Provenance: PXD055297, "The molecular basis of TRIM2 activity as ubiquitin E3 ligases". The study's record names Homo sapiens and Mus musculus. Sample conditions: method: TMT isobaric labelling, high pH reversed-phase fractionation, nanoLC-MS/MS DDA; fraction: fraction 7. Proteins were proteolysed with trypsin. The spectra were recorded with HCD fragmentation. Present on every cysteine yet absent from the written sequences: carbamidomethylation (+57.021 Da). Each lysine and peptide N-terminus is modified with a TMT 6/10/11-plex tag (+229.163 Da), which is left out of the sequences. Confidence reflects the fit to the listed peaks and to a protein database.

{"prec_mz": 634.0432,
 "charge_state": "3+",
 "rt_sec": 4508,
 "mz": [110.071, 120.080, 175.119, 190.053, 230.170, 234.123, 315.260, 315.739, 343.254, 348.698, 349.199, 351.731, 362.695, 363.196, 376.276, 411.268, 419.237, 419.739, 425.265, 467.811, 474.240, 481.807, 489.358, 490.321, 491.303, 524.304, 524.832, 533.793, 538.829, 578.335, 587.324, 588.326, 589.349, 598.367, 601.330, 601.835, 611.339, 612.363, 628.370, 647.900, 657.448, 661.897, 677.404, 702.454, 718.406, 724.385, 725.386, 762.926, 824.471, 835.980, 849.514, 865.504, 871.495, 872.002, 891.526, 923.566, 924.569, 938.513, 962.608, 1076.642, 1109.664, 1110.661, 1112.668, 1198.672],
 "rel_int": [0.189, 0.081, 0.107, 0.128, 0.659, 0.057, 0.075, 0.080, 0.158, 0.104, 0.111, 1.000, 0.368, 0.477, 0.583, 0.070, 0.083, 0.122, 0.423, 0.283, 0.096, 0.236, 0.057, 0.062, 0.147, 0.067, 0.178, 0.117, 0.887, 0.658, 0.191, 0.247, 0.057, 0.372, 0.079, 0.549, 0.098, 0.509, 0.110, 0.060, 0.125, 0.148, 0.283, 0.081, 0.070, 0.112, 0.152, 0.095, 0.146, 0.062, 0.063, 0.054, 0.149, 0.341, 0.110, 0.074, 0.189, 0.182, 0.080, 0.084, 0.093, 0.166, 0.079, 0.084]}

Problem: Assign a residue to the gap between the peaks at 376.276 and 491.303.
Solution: The distance between the peaks is 115.027, which fits the residue mass of aspartate (D), 115.027.

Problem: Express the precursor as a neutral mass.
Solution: By the relation M = (m/z − 1.00728) × 3, M is 1899.108 Da.

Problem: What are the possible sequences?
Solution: KDFINFVSDK
P(correct): 99%

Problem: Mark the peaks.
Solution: {"376.276": "y1", "491.303": "y2", "578.335": "y3", "677.404": "y4", "824.471": "y5", "938.513": "y6", "1198.672": "y8", "702.454": "b2", "351.731": "b2^2", "425.265": "b3^2", "962.608": "b4", "481.807": "b4^2", "1076.642": "b5", "538.829": "b5^2", "612.363": "b6^2", "661.897": "b7^2", "762.926": "b9^2", "628.370": "p-17^3", "120.080": "immonium F", "230.170": "whole tag"}